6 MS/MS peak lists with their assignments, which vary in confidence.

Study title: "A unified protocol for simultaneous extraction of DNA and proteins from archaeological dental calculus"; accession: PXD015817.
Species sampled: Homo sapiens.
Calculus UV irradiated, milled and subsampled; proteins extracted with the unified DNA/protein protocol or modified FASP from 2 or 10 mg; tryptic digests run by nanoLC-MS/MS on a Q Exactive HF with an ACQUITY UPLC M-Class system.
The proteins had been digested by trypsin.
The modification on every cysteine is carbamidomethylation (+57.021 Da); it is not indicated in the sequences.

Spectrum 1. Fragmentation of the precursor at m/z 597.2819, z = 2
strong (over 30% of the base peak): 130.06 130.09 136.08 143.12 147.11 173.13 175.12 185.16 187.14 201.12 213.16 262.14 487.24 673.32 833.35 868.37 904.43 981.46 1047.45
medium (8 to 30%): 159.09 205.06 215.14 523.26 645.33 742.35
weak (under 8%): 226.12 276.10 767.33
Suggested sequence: RGICWCVDK
Posterior probability: 99%
Could also be: nothing close
Calculated monoisotopic mass: 1192.5481 Da | Cleavages seen: 5 of 8 | Protein: Insulin-like growth factor-binding protein 5 (IGFBP5, P24593)
Matched peaks: {"130.09": "y1-17", "147.11": "y1", "159.09": "imm. W", "262.14": "y2", "487.24": "b4", "645.33": "a5", "673.32": "b5", "833.35": "b6", "1047.45": "b8"}

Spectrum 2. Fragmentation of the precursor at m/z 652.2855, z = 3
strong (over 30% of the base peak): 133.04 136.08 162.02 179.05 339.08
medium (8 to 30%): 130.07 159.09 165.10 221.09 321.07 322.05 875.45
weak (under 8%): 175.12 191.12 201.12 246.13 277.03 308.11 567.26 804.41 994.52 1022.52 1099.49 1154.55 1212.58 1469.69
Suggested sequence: YGTCIYQGRLWAFCC
Posterior probability: 90%
Could also be: nothing close
Calculated monoisotopic mass: 1953.8324 Da | Cleavages seen: 6 of 14
Matched peaks: {"133.04": "imm. C(cam)", "136.08": "imm. Y", "159.09": "imm. W", "179.05": "y1", "221.09": "b2", "308.11": "int. FC", "321.07": "y2-18", "339.08": "y2", "1099.49": "b9", "1212.58": "b10", "1469.69": "b12"}

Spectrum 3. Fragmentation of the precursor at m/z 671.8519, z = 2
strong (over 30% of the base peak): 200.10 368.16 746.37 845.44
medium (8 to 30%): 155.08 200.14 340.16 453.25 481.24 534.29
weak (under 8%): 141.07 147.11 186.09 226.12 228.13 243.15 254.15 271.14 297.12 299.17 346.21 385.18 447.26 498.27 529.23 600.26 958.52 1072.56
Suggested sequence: unknown

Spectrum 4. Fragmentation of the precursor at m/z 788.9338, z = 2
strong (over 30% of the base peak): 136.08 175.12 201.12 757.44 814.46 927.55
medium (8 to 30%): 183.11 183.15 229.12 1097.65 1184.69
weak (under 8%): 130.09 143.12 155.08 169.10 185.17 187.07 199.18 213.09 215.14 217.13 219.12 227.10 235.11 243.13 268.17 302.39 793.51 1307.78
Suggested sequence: unidentified

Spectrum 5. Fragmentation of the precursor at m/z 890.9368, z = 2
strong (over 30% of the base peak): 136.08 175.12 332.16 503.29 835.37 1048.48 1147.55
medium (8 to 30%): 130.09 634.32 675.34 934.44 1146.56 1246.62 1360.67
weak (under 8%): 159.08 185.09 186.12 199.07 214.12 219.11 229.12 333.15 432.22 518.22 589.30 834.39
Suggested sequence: unknown

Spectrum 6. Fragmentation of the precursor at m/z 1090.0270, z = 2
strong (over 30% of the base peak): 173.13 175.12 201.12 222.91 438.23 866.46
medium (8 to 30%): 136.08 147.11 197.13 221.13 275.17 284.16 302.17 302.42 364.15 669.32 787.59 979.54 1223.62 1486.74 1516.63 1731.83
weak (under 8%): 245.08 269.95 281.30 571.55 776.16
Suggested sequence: none found